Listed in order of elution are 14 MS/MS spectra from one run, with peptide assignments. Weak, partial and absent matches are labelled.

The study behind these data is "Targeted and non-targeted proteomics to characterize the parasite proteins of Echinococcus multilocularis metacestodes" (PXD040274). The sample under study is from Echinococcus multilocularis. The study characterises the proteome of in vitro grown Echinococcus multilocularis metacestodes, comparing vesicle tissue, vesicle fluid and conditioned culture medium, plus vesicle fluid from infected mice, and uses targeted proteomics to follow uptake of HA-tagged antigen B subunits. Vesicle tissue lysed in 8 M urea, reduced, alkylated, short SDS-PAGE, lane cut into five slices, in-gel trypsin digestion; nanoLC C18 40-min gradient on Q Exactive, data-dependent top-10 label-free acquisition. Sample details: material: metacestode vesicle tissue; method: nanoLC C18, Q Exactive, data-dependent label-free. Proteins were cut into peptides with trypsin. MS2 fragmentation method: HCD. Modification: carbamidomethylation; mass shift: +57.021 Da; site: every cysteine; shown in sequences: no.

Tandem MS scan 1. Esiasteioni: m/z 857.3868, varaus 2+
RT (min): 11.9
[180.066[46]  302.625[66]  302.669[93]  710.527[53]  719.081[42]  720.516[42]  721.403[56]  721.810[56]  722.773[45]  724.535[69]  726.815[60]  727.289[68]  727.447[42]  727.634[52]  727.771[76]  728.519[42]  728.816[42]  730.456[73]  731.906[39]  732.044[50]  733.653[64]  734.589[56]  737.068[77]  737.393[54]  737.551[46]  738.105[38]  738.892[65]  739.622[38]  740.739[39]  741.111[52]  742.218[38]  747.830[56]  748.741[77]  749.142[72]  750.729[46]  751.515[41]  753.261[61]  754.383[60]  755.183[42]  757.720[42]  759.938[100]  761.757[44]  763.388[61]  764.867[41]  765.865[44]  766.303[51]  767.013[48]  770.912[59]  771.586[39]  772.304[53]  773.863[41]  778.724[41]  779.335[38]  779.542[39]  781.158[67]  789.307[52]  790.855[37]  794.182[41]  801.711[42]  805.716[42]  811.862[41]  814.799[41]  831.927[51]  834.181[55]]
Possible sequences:
1. CTQM[Oxidation]TRCIAWSQR [60%]
Fragment annotation: none

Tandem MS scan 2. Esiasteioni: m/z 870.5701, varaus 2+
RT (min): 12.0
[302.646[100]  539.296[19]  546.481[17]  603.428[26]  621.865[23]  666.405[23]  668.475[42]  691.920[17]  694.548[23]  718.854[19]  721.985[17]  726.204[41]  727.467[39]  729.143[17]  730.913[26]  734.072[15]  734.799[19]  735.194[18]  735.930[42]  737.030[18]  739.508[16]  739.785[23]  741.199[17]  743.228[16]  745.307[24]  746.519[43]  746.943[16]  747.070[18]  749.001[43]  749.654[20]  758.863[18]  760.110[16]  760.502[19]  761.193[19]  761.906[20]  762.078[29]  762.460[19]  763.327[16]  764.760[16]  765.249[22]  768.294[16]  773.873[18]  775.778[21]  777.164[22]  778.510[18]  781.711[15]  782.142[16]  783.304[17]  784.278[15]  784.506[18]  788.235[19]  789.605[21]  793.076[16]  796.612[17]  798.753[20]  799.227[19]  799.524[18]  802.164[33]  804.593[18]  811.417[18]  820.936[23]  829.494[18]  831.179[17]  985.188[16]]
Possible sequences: not identified

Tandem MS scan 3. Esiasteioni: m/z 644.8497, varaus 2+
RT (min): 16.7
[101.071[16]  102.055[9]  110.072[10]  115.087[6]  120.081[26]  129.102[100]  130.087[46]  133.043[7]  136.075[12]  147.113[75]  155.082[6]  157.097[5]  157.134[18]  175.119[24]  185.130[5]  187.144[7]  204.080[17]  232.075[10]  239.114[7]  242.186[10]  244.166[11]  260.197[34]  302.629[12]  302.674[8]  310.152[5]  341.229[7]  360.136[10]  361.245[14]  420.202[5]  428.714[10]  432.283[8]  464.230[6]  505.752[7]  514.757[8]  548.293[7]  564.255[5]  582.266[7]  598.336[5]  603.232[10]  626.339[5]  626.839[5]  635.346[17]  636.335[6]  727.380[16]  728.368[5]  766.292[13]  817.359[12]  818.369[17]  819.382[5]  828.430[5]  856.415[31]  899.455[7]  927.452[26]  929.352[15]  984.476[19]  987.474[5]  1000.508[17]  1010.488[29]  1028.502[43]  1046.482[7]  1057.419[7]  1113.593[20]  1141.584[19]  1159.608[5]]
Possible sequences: no reliable match

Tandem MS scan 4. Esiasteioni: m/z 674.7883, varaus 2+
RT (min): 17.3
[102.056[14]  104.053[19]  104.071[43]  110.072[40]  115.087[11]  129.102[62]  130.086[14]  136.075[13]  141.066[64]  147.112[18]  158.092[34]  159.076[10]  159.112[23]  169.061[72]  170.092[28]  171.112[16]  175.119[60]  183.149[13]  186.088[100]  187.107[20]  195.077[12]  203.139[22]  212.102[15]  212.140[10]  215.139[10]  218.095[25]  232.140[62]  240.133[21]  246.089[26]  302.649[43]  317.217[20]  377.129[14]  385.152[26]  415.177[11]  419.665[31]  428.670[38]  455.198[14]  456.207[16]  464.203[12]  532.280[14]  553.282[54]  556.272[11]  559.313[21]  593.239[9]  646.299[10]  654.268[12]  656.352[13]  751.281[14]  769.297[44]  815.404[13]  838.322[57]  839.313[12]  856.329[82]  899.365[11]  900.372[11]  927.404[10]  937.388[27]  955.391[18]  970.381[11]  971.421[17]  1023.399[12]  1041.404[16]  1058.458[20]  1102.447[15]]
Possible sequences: unknown

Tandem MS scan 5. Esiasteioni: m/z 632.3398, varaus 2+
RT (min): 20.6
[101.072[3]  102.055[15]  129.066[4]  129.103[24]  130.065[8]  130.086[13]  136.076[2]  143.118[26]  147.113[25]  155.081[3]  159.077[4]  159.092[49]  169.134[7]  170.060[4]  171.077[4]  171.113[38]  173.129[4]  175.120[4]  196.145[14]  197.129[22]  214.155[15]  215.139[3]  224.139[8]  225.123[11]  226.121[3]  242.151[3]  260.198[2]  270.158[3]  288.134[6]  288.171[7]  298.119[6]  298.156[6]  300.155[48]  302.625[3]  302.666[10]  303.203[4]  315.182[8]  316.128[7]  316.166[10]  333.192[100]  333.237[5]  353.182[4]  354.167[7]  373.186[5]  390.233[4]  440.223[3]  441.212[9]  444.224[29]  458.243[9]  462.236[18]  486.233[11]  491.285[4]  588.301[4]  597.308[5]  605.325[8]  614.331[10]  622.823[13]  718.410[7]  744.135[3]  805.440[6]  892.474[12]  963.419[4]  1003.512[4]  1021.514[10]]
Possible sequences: unidentified

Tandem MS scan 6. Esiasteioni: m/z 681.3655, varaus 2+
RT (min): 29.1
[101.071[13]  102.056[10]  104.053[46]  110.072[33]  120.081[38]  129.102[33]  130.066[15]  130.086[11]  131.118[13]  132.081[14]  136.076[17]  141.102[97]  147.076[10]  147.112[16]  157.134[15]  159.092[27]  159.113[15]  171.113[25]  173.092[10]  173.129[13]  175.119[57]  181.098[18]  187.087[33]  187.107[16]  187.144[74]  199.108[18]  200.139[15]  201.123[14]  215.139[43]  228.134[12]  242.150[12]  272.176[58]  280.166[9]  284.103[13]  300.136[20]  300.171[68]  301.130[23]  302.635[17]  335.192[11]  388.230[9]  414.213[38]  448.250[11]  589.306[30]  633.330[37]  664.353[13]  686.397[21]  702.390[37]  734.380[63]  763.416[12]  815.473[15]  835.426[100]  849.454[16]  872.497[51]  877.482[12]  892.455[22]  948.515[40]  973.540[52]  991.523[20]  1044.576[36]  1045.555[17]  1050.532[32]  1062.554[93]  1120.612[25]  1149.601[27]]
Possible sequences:
1. VSMATGLINSNVR [99%]
Molecular formula: C56H100N18O19S
Monoisotopic mass: 1360.7133 Da
Intensity explained: 21%
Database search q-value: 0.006
Species: Echinococcus multilocularis
Order taken from the database: V1-S2, N9-S10, N11-V12
Fragment annotation: 104.053: imm(M), 159.113: a2, 175.119: y1, 187.107: b2, 300.136: b3-H2O, 388.230: y3, 589.306: y5, 702.390: y6, 815.473: y7, 872.497: y8, 973.540: y9, 1044.576: y10

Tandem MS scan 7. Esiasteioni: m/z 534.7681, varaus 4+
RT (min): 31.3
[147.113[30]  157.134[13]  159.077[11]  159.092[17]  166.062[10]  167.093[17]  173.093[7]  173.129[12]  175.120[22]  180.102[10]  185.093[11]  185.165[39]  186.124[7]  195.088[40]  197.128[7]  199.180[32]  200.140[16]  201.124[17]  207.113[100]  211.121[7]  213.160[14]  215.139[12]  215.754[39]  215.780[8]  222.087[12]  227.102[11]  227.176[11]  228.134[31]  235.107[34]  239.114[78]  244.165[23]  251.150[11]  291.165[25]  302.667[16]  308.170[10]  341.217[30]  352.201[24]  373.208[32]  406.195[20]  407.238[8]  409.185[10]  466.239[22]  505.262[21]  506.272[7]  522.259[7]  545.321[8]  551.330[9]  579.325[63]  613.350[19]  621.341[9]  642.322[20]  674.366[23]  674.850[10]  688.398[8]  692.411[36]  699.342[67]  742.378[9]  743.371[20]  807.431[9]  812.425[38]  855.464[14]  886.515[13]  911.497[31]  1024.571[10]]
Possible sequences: no peptide assigned
Some peaks fit a peptide that may have been co-isolated: THINLIVIGHVDSGK [z=3] - 147.113: y1, 239.114: b2, 291.165: y3, 406.195: y4, 466.239: b4, 505.262: y5, 579.325: b5, 642.322: y6, 692.411: b6, 699.342: y7, 812.425: y8, 911.497: y9

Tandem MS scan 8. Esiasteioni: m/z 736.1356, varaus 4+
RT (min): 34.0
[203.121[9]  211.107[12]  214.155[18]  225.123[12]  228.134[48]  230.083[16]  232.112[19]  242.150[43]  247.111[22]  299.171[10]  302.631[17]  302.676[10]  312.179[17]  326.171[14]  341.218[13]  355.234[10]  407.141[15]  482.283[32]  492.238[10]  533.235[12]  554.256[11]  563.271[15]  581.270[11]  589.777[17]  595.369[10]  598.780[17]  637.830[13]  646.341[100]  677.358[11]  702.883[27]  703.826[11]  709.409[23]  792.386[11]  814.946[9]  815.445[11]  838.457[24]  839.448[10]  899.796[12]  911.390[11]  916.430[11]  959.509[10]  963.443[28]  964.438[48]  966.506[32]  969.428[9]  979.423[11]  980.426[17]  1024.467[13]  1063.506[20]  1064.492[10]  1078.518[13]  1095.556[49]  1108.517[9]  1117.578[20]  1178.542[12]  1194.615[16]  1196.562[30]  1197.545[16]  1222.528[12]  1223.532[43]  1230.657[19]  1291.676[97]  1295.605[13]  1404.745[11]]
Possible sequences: no reliable match

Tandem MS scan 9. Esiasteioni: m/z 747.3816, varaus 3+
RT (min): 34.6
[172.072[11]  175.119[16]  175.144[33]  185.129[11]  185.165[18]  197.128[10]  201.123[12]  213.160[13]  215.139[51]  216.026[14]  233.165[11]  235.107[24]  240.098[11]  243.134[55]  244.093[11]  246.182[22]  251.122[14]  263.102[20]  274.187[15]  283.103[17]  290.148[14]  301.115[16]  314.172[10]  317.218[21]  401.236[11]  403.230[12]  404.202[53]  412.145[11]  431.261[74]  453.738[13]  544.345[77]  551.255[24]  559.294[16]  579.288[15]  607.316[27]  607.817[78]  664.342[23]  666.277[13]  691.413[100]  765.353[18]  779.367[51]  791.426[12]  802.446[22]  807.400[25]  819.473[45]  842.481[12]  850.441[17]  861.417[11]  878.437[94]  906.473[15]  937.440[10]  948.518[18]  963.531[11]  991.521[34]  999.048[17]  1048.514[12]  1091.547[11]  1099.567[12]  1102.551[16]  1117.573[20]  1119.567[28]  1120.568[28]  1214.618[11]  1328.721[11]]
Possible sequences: unknown

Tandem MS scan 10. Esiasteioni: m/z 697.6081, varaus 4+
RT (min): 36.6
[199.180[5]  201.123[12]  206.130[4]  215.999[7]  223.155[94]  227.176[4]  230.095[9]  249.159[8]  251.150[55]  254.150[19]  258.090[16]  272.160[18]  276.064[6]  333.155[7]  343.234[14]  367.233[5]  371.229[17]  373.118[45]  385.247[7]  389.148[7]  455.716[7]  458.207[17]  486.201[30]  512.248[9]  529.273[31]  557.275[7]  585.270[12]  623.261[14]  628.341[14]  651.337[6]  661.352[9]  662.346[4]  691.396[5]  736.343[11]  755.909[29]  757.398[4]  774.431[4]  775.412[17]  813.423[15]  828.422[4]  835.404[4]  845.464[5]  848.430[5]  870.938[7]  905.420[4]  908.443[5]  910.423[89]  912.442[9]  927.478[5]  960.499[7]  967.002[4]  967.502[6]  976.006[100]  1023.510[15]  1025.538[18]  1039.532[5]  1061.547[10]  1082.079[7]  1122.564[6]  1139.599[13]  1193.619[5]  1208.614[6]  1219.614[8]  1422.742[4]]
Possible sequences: unassigned

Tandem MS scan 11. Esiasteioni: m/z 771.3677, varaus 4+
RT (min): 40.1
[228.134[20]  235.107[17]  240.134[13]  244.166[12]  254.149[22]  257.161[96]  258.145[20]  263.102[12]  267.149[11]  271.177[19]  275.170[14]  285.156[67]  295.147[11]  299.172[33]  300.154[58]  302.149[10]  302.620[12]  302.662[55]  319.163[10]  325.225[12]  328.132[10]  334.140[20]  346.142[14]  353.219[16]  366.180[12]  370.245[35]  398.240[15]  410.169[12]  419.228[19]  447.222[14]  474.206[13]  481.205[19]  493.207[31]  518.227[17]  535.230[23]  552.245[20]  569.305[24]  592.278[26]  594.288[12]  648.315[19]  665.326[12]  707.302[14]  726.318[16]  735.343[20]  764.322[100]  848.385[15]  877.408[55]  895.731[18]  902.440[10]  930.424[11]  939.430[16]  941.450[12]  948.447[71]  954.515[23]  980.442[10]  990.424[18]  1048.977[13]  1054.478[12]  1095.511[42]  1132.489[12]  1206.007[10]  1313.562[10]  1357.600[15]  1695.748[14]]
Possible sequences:
1. GGAVLPGFTDAHTYPVWGGDREDDFFQK [90%]
Molecular formula: C141H196N36O43
Monoisotopic mass: 3081.4257 Da
Intensity explained: 25%
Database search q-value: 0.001
Species: Echinococcus multilocularis
Order taken from the database: G1-V4, P6-A11, T13-Y14, P15-W17, G18-D24, Q27-K28
Fragment annotation: 257.161: y2-H2O, 258.145: y2-NH3, 267.149: b4-H2O, 275.170: y2, 285.156: b4, 370.245: a5, 398.240: b5, 569.305: y4, 848.385: y14(2+), 895.731: y23(3+), 980.442: y16(2+), 1048.977: y17(2+), 1313.562: y11, 1695.748: y14

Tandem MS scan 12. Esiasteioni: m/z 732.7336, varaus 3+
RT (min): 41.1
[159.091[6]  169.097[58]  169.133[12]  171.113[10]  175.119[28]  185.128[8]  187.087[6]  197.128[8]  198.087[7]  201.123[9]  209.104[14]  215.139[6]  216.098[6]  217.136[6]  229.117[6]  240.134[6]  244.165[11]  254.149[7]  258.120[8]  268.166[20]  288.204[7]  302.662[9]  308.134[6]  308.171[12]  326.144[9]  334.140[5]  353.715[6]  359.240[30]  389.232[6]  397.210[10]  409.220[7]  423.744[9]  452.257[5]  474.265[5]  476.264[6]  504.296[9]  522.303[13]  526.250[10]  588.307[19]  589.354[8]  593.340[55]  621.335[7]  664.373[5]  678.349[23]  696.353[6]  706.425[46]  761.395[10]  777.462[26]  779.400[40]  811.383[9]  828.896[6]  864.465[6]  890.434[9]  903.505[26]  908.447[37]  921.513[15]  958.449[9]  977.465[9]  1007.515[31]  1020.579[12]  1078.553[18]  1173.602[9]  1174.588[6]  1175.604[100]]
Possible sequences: no peptide assigned

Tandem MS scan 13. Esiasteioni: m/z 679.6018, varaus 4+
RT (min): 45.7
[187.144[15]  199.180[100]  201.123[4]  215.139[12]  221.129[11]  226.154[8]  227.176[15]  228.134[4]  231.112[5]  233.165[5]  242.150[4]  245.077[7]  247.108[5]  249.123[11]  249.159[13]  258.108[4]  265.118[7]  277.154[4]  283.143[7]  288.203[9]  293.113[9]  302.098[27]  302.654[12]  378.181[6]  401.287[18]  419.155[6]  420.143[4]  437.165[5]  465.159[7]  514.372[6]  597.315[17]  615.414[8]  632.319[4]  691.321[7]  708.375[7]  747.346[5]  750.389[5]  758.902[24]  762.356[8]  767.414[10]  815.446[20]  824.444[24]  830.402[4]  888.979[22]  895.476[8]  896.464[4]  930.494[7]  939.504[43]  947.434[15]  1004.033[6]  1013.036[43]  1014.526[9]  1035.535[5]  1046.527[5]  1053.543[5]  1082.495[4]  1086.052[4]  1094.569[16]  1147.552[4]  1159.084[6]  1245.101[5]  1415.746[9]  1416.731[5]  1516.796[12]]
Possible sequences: no peptide assigned

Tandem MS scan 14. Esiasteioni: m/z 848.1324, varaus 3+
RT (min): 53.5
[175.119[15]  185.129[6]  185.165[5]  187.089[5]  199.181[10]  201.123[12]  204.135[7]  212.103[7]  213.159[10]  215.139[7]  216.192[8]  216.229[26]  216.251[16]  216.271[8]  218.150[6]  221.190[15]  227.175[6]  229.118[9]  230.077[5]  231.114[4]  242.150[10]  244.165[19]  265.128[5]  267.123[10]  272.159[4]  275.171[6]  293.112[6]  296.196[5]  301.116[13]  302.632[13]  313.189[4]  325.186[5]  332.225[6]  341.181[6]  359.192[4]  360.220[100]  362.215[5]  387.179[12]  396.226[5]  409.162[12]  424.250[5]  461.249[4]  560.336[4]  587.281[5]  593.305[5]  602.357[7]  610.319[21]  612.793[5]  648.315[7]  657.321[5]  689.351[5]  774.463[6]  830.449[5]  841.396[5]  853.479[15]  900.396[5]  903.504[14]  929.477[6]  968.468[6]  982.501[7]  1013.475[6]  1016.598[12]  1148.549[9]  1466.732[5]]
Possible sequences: none found